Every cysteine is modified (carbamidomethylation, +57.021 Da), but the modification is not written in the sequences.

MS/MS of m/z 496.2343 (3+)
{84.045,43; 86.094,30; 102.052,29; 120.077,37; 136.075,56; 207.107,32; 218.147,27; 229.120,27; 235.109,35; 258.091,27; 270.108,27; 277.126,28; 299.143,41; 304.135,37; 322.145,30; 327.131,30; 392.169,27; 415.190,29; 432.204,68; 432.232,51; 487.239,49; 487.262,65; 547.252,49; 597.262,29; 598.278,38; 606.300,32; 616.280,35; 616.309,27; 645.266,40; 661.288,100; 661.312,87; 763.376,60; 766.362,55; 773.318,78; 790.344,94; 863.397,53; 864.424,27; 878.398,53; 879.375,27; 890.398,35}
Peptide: YYTPVPCESATAK
ID confidence: 90%
Modifications: only the fixed ones | Calculated monoisotopic mass: 1485.6810 Da | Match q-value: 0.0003 | From protein: Signal transducer and activator of transcription 5B (STAT5B, P51692)
Annotation:
- 84.045: immonium E-H2O
- 136.075: immonium Y
- 218.147: y2
- 299.143: a2
- 327.131: b2
- 432.204: y8^2
- 606.300: y6
- 863.397: y8

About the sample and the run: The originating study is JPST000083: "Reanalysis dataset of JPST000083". The sample derives from Homo sapiens. Conditions of this sample: strain: 414C2 induced pluripotent stem cell line; material: cells. Digestion of the proteins employed trypsin. Measurements were performed with TripleTOF 5600 as the instrument.